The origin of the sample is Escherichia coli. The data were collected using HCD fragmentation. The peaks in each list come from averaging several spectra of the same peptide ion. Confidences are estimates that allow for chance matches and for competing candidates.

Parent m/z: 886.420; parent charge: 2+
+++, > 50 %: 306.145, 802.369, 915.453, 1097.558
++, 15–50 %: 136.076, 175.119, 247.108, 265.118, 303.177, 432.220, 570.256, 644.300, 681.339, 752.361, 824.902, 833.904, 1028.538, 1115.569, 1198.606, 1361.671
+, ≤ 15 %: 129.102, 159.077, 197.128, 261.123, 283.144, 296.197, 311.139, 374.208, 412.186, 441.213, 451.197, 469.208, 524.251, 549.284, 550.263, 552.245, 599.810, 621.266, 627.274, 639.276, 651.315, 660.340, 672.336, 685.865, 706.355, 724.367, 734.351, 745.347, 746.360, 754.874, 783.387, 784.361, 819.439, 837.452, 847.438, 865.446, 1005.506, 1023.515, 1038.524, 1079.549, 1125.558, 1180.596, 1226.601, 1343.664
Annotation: immonium Y (136.076), b_2 (159.077), y_1 (175.119), internal FY-CO (283.144), y_2 (303.177), b_3 (306.145), internal FY (311.139), y_3 (432.220), a_4 (441.213), b_4-H2O (451.197), b_4 (469.208), y_10-H2O++ (549.284), internal YM(cam)SL (552.245), y_5-NH3 (627.274), y_5 (644.300), y_6 (745.347), y_6 13C (746.360), y_7-H2O (784.361), y_7 (802.369), y_8 (915.453), y_9 (1028.538), y_10-H2O (1097.558), y_10 (1115.569)
Putative peptide: TGFYM(cam)SLIGTPDEQR
Assignment confidence: confident
Alternatives: none
Modifications: carbamidomethylation on M5 | Intensity explained: 59% | Backbone bonds with an ion: 12 of 14